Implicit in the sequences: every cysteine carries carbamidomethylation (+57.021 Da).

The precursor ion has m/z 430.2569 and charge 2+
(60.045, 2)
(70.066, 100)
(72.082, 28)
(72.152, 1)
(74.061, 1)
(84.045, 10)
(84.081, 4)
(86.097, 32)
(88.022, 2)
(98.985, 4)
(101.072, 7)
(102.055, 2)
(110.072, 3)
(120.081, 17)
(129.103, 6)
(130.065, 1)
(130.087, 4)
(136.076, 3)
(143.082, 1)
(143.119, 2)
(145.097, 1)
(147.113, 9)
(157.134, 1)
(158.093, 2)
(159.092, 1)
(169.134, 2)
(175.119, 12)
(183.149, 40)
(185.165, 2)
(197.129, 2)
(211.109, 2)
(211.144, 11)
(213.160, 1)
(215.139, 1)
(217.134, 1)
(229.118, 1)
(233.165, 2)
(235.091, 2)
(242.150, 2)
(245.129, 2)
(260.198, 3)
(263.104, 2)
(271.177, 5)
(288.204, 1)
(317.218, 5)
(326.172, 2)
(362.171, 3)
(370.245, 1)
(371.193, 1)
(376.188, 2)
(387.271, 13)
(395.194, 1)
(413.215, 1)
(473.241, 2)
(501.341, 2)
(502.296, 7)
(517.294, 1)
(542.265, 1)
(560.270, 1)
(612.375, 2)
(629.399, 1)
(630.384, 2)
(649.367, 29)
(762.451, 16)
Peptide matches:
- PLFDVIR (prob. 0.90)
Bonds covered: 6 of 6 | Measured neutral mass: 858.499 Da | Residues the ladder does not order: none
Peak labels: {"Imm-P": 70.066, "Imm-V": 72.082, "Imm-L/I": 86.097, "Imm-F": 120.081, "y1-NH3": 158.093, "y1": 175.119, "a2": 183.149, "int(VI-CO)": 185.165, "b2": 211.144, "int(VI)": 213.160, "int(FD)": 263.104, "y2-NH3": 271.177, "y2": 288.204, "int(FDV)": 362.171, "y3-NH3": 370.245, "int(LFD)": 376.188, "y3": 387.271, "b4": 473.241, "y4": 502.296, "y5": 649.367, "y6": 762.451}

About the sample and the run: The protease used was trypsin. Fragmentation: HCD.